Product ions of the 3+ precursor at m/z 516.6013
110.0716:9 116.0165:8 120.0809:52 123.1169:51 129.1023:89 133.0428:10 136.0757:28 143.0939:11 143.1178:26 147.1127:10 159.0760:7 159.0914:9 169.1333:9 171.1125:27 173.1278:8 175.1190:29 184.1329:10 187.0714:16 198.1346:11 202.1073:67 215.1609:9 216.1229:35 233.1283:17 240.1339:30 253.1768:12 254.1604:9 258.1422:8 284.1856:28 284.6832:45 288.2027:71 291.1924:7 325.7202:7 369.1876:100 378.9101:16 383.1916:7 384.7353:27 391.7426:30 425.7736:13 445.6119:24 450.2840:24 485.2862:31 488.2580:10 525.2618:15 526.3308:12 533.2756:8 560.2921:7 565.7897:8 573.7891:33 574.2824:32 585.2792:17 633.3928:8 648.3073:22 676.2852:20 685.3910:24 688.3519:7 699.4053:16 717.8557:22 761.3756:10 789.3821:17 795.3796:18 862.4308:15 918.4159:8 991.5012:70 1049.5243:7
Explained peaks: 175.1190 = y1 +R, 288.2027 = y2 +I, 648.3073 = y5 +MND, 795.3796 = y6 +F, 991.5012 = y8 +PV, 717.8557 = y12²⁺, 171.1125 = b2 +LG, 143.1178 = a2, 120.0809 = imm F
Best hit: LGEEKPVFMNDIR - 0.99
PTMs: none
Calculated mass: 1546.7814 Da
Intensity explained: 23%
Cleavages seen: 7 of 12
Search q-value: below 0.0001
Protein: Phosphatidylinositol-4-phosphate 5-kinase its3 (Esi_0101_0065, D7FGS6)
Location: 34-46
Organism: Ectocarpus siliculosus
Observed mass: 1546.782 Da

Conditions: This one is from Ectocarpus siliculosus. The proteins were cleaved with trypsin. The mass spectrometer used was Q Exactive HF-X, with HCD as the fragmentation method.